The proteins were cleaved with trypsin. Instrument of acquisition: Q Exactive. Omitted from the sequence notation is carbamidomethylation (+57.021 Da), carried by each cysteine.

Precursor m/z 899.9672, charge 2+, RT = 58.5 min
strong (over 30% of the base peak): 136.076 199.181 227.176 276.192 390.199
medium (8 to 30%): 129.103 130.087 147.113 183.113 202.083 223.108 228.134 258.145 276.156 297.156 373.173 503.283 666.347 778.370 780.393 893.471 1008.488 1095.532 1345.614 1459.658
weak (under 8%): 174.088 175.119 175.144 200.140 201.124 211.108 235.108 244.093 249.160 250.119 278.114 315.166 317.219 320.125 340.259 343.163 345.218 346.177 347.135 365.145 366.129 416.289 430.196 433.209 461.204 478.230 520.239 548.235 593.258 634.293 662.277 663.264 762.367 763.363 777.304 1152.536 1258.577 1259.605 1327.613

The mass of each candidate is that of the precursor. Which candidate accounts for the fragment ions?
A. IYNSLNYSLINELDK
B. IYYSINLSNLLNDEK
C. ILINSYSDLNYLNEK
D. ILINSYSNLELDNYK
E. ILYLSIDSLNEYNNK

Candidate C.

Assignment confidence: very strong
Assigned peaks: 129.103 y1-H2O | 130.087 y1-NH3 | 136.076 Y immonium | 147.113 y1 | 174.088 internal NS-CO | 199.181 a2 | 200.140 internal IN-CO | 202.083 internal NS | 227.176 b2 | 228.134 internal IN | 244.093 internal NE | 250.119 internal NY-CO | 258.145 y2-H2O | 276.156 y2 | 278.114 internal NY | 297.156 internal INS-H2O | 315.166 internal INS | 340.259 b3 | 343.163 internal DLN | 347.135 internal NSY-H2O | 365.145 internal NSY | 366.129 internal YSD | 373.173 y3-NH3 | 390.199 y3 | 430.196 internal SDLN | 478.230 internal INSY | 503.283 y4 | 520.239 internal YLNE | 666.347 y5 | 763.363 y6-NH3 | 778.370 y13-NH3++ | 780.393 y6 | 893.471 y7 | 1008.488 y8 | 1095.532 y9 | 1327.613 y11-H2O | 1345.614 y11 | 1459.658 y12